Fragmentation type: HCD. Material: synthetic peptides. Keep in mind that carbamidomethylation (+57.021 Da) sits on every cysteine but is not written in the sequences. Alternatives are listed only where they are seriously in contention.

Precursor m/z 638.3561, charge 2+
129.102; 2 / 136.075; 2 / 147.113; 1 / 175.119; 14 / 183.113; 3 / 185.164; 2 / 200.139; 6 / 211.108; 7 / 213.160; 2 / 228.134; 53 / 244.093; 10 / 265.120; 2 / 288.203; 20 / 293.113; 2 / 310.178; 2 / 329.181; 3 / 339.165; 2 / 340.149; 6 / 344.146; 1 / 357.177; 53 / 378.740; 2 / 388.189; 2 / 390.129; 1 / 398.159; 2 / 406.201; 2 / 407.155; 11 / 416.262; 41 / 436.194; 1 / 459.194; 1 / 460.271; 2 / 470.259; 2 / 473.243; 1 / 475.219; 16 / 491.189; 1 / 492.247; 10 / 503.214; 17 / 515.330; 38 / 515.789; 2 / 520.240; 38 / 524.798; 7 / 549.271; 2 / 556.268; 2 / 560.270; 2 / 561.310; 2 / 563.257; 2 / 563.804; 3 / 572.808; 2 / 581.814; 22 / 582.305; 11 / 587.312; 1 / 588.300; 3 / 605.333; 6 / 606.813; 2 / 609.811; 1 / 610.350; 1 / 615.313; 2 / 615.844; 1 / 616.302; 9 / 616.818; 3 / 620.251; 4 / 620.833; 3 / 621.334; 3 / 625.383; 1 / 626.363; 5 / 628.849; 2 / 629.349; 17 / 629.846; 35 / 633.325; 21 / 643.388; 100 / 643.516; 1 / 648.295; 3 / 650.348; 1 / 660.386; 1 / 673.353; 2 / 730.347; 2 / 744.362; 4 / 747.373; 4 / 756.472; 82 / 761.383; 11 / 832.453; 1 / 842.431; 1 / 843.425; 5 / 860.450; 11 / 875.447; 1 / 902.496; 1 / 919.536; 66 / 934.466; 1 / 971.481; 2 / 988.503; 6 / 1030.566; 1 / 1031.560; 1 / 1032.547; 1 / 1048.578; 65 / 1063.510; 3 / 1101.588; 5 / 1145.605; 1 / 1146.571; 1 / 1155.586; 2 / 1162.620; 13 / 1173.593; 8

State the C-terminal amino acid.
Arginine, written R.

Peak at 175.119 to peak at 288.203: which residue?
A gap of 113.084 fits leucine or isoleucine (L/I), residue mass 113.084.

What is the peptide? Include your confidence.
INEYIQVQIR, very strong

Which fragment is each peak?
immonium Y 136.075
y1 175.119
a2 200.139
b2-NH3 211.108
b2 228.134
internal-NE 244.093
internal-EY-CO 265.120
y2 288.203
internal-EY 293.113
a3 329.181
b3-H2O 339.165
b3-NH3 340.149
b3 357.177
y6++ 378.740
internal-NEY 407.155
y3 416.262
y7++ 460.271
a4 492.247
b4-NH3 503.214
y4 515.330
y8-H2O++ 515.789
b4 520.240
y8++ 524.798
y9-H2O++ 572.808
y9++ 581.814
a5 605.333
b5-H2O 615.313
b5-NH3 616.302
y5-NH3 626.363
precursor-H2O++ 629.349
precursor-NH3++ 629.846
b5 633.325
y5 643.388
b6-NH3 744.362
y6 756.472
b6 761.383
a7 832.453
b7-NH3 843.425
b7 860.450
y7 919.536
b8-NH3 971.481
b8 988.503
y8-H2O 1030.566
y8-NH3 1031.560
y8 1048.578
b9 1101.588
y9-NH3 1145.605
y9 1162.620

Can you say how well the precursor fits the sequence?
m/z (calc) = 638.3564; error = -0.5 ppm.

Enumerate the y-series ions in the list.
y1, y2, y3, y4, y5, y6, y7, y8 and y9.

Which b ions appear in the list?
b2, b3, b4, b5, b6, b7, b8 and b9.

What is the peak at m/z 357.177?
You are looking at b3 at m/z 357.177, which corresponds to the first 3 residues (INE), charge 1+.